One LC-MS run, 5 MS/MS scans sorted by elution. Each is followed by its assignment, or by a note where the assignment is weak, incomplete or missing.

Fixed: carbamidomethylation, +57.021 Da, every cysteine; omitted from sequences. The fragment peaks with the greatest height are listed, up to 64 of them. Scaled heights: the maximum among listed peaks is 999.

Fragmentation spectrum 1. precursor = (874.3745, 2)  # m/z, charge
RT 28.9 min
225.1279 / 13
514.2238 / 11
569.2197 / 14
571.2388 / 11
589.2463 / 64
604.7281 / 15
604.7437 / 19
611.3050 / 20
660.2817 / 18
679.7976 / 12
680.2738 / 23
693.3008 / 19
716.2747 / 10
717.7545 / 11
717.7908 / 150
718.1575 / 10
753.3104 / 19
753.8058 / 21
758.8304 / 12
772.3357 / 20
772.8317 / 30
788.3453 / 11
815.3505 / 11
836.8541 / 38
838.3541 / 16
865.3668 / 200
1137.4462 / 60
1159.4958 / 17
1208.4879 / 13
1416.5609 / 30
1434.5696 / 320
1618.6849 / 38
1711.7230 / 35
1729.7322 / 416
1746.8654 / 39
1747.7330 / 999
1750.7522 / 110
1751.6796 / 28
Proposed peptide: ELAPEAPAAEAAPESAEG with a potassium ion in place of a proton (+37.956 Da) (unlocalised) (prob. 40%)
Explained peaks:
- y6, 589.2463
- y7, 660.2817
- y12, 1137.4462
- y13, 1208.4879
- y15, 1434.5696
- y17, 1618.6849
- b6, 611.3050
- b12, 1159.4958
- y6-H2O, 571.2388
- y15-H2O, 1416.5609
- p-H2O^2+, 865.3668
- p, 1747.7330

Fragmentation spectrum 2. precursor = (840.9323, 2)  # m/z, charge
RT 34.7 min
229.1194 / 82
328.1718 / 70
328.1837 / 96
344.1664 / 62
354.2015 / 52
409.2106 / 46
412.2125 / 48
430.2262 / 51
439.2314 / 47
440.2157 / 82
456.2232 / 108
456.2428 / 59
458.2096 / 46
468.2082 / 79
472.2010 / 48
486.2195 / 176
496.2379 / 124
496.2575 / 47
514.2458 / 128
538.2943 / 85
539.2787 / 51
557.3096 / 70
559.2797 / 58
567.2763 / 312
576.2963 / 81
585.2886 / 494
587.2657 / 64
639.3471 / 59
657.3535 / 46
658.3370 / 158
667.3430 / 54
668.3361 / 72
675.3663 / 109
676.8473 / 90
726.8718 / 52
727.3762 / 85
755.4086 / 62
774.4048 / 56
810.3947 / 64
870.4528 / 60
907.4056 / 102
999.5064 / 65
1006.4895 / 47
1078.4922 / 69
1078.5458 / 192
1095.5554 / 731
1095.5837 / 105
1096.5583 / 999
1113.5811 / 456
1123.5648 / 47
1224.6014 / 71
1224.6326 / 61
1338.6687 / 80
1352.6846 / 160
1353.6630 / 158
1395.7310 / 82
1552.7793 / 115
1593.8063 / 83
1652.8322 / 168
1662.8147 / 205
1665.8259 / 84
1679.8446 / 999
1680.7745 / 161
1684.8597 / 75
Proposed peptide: DLVEGAPQN(-nh3)VVENVSK (prob. 25%) or DLVEGAPQNVVEN(-nh3)VSK (prob. 10%)
The peaks do not settle the modification site.
Explained peaks (top candidate):
- y5, 576.2963
- y6, 675.3663
- y9, 999.5064
- y10, 1096.5583
- y12, 1224.6326
- y13, 1353.6630
- y14^2+, 726.8718
- b2, 229.1194
- b3, 328.1837
- b5, 514.2458
- b6, 585.2886
- b8, 810.3947
- b9, 907.4056
- b10, 1006.4895
- y4-NH3, 430.2262
- y5-NH3, 559.2797
- y6-H2O, 657.3535
- y6-NH3, 658.3370
- y10-H2O, 1078.5458
- y13-H2O^2+, 668.3361
- y15-H2O^2+, 774.4048
- b5-H2O, 496.2379
- b6-H2O, 567.2763
- y14^2+ iso1, 727.3762

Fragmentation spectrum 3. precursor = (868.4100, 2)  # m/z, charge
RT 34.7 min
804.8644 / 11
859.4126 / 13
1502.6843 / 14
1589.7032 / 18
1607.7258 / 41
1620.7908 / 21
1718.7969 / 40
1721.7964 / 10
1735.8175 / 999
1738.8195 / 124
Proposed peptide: DLVEGAPQNVVENVSK plus a calcium ion in place of two protons (+37.947 Da), site not determined (prob. 40%)
Explained peaks:
- y15, 1620.7908
- b14, 1502.6843
- b15, 1589.7032
- p-H2O^2+, 859.4126
- p, 1735.8175

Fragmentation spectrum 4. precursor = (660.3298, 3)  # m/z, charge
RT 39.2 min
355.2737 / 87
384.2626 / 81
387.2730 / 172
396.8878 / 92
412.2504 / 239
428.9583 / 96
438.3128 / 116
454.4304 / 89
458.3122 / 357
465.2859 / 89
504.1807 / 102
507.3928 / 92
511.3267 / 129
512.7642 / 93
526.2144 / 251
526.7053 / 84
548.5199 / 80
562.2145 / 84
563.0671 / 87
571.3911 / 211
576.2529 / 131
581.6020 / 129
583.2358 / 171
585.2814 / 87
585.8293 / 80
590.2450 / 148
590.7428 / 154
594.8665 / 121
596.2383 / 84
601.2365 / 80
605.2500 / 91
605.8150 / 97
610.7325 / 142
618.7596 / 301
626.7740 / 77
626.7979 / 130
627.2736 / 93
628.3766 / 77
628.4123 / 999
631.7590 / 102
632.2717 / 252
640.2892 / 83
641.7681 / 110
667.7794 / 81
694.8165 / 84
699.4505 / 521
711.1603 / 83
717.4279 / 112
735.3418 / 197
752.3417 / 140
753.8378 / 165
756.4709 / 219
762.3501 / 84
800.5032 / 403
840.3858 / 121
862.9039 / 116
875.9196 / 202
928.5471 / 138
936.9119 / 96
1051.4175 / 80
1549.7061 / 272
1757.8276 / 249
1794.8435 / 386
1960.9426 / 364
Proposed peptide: ALAGVVGDNDDQTAGIAIVR with an aluminium ion in place of three protons (+23.958 Da); the site is not settled (prob. 90%)
Explained peaks:
- y3, 387.2730
- y4, 458.3122
- y5, 571.3911
- y6, 628.4123
- y7, 699.4505
- y8, 800.5032
- y9, 928.5471
- y18, 1794.8435
- b5, 412.2504
- b6, 511.3267
- b11, 1051.4175
- y15-H2O, 1549.7061
- a5, 384.2626

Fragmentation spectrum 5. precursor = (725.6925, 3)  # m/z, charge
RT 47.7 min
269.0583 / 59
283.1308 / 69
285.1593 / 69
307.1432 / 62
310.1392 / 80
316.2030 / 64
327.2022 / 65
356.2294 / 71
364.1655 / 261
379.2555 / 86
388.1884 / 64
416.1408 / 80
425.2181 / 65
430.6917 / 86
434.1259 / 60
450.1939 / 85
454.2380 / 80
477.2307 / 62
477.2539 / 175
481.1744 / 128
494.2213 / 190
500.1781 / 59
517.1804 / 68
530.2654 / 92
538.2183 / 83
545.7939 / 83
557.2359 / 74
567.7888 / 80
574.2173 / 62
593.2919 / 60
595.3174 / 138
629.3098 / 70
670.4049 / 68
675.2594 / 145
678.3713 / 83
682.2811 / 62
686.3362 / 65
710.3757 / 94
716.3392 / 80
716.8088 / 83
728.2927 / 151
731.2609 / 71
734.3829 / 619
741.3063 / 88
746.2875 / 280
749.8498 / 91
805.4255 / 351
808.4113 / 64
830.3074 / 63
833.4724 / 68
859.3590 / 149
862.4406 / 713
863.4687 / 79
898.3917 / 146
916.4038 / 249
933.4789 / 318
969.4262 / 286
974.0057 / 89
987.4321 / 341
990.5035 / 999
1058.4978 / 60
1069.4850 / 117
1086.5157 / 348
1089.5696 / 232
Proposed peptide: N(deam)DQGTGTAIGAVVGAGAGSLIGCK (prob. 85%) or NDQ(deam)GTGTAIGAVVGAGAGSLIGCK (prob. 10%)
The peaks do not settle the modification site.
Explained peaks (top candidate):
- y2, 307.1432
- y3, 364.1655
- y4, 477.2539
- y7, 734.3829
- y8, 805.4255
- y9, 862.4406
- y10, 933.4789
- y11, 990.5035
- y12, 1089.5696
- b4, 416.1408
- b5, 517.1804
- b6, 574.2173
- b7, 675.2594
- b8, 746.2875
- b10, 916.4038
- b11, 987.4321
- b12, 1086.5157
- b8-H2O, 728.2927
- b10-H2O, 898.3917
- b11-H2O, 969.4262
- b12-NH3, 1069.4850
- int GAVV, 327.2022

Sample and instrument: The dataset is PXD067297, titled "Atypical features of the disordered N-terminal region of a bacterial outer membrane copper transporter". In terms of species, the sample is from Caulobacter vibrioides NA1000. Protein digestion was performed with trypsin. MS used: timsTOF Pro.